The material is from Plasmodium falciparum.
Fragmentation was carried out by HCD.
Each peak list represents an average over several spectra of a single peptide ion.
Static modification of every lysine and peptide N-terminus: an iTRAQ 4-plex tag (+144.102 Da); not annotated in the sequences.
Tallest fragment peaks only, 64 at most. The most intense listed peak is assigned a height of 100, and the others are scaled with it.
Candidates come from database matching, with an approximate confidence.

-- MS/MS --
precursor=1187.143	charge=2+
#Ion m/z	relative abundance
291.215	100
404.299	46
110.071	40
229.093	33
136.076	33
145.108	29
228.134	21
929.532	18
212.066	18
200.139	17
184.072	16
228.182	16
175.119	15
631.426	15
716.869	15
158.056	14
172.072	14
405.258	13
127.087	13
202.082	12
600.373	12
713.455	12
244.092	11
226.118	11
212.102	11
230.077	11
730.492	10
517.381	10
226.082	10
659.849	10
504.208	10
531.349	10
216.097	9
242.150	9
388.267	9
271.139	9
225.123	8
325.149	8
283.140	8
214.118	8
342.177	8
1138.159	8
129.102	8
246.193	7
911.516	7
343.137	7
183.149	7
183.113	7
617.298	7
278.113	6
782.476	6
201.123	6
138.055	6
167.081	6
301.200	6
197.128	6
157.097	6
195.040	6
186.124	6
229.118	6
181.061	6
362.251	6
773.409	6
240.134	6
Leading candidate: KNS[+79.9663]LSEPYENIVNILK (70%); else KNSLS[+79.9663]EPYENIVNILK (25%)
Too few site-determining ions to place the modification firmly.
Fragment matches, taking the likeliest candidate: 291.215 [y_1] | 404.299 [y_2] | 136.076 [Y immonium] | 145.108 [whole tag] | 929.532 [b_6-H3PO4] | 631.426 [y_4] | 716.869 [b_10-H3PO4²⁺] | 600.373 [b_3-H3PO4] | 713.455 [b_4-H3PO4] | 730.492 [y_5] | 517.381 [y_3] | 659.849 [b_9-H3PO4²⁺] | 504.208 [internal PYEN] | 531.349 [b_2] | 1138.159 [p-H3PO4²⁺] | 617.298 [internal PYENI] | 773.409 [b_11-H3PO4²⁺]